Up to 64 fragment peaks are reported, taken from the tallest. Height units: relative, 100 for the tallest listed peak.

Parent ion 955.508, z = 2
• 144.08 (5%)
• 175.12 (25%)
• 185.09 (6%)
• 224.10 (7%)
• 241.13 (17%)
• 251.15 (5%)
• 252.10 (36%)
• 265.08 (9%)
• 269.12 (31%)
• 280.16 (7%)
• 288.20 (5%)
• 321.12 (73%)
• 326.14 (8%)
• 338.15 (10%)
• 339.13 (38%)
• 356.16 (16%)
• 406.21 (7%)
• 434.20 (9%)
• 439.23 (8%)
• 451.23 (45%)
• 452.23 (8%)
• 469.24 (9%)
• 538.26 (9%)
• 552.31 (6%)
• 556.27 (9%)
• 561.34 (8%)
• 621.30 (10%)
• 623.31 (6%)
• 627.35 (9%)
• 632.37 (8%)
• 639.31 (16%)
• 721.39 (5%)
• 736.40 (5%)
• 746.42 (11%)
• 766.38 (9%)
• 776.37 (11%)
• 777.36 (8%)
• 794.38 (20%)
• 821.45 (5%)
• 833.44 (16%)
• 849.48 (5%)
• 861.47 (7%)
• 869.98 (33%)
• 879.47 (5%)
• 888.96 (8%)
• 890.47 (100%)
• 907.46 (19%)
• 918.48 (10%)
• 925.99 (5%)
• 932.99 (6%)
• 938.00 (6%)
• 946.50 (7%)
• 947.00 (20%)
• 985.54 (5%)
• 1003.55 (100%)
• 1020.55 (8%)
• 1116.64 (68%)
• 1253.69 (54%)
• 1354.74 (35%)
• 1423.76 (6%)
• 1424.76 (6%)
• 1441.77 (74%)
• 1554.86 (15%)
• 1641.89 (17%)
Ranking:
1) (cam)-NPSISTHLLGSNASSVIR, 0.80
Measured neutral mass: 1909.001 Da
Ions assigned:
• 144.08 (5%) = a1
• 175.12 (25%) = y1
• 185.09 (6%) = int(PS)
• 224.10 (7%) = ?
• 241.13 (17%) = a2
• 251.15 (5%) = int(HL)
• 252.10 (36%) = b2-NH3
• 265.08 (9%) = ?
• 269.12 (31%) = b2
• 280.16 (7%) = ?
• 288.20 (5%) = y2
• 321.12 (73%) = ?
• 326.14 (8%) = int(STH)
• 338.15 (10%) = b3-H2O
• 339.13 (38%) = b3-NH3
• 356.16 (16%) = b3
• 406.21 (7%) = ?
• 434.20 (9%) = ?
• 439.23 (8%) = int(ISTH)
• 451.23 (45%) = b4-H2O
• 452.23 (8%) = ?
• 469.24 (9%) = b4
• 538.26 (9%) = b5-H2O
• 552.31 (6%) = ?
• 556.27 (9%) = b5
• 561.34 (8%) = y5
• 621.30 (10%) = ?
• 623.31 (6%) = int(PSISTH)
• 627.35 (9%) = y12^2+
• 632.37 (8%) = y6
• 639.31 (16%) = b6-H2O
• 721.39 (5%) = y14^2+
• 736.40 (5%) = ?
• 746.42 (11%) = y7
• 766.38 (9%) = a7
• 776.37 (11%) = b7-H2O
• 777.36 (8%) = ?
• 794.38 (20%) = b7
• 821.45 (5%) = y16^2+
• 833.44 (16%) = y8
• 849.48 (5%) = ?
• 861.47 (7%) = y17-NH3^2+
• 869.98 (33%) = y17^2+
• 879.47 (5%) = a8
• 888.96 (8%) = ?
• 890.47 (100%) = y9
• 907.46 (19%) = b8
• 918.48 (10%) = ?
• 925.99 (5%) = ?
• 932.99 (6%) = ?
• 938.00 (6%) = ?
• 946.50 (7%) = precursor-H2O^2+
• 947.00 (20%) = precursor-NH3^2+
• 985.54 (5%) = y10-H2O
• 1003.55 (100%) = y10
• 1020.55 (8%) = b9
• 1116.64 (68%) = y11
• 1253.69 (54%) = y12
• 1354.74 (35%) = y13
• 1423.76 (6%) = y14-H2O
• 1424.76 (6%) = y14-NH3
• 1441.77 (74%) = y14
• 1554.86 (15%) = y15
• 1641.89 (17%) = y16

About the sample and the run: The sample is from Escherichia coli. Peptides were generated by digestion with trypsin. These are HCD spectra acquired on Q Exactive.